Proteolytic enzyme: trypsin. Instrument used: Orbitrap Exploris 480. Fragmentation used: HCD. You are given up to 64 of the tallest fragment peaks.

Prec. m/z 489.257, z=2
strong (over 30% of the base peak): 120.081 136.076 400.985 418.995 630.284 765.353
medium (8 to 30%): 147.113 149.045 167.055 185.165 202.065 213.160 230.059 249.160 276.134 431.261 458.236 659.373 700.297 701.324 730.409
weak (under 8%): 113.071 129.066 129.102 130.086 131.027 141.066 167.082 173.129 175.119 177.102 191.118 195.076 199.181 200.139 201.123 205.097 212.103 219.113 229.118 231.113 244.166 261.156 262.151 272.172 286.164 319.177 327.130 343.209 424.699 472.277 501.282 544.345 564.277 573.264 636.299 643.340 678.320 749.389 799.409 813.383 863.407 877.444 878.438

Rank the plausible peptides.
#1 VLSNYERP (0.99)

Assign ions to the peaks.
136.076 Imm-Y; 185.165 a2; 213.160 b2; 272.172 y2; 564.277 y4; 678.320 y5; 765.353 y6; 878.438 y7

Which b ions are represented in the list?
b2.